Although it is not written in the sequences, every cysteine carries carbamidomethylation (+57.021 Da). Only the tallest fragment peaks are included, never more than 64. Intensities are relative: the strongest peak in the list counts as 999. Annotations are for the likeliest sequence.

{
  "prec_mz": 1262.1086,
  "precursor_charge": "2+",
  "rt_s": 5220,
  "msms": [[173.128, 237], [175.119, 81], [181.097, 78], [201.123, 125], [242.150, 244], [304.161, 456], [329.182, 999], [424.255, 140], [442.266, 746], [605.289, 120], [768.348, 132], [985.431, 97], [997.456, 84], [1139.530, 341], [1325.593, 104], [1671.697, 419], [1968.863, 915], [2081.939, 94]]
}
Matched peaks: 329.182 is b3 | 1968.863 is y18 | 442.266 is b4 | 304.161 is y2 | 1671.697 is y15 | 1139.530 is y10 | 242.150 is int IQ | 173.128 is a2 | 424.255 is b4-H2O | 768.348 is y6 | 201.123 is b2 | 605.289 is y5 | 1325.593 is y12 | 2081.939 is y19 | 997.456 is y8 | 175.119 is y1
Possible sequences:
* SIQLLPTVGCEADAATQYSVDER, probability 99%
Monoisotopic mass: 2522.1959 Da
Error: +2.7 ppm
Share of listed intensity explained: 97%
Protein: Uncharacterized protein (KK1_007683, A0A151U6T0)
Position in protein: 108-130
Taxon: Cajanus cajan
Precursor neutral mass: 2522.203 Da

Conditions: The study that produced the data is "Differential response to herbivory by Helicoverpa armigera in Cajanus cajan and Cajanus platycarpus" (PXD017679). Source organism: Cajanus cajan. Sample details: material: leaf. The protein sample was treated with trypsin for digestion. Mass spectrometer used: Q Exactive HF.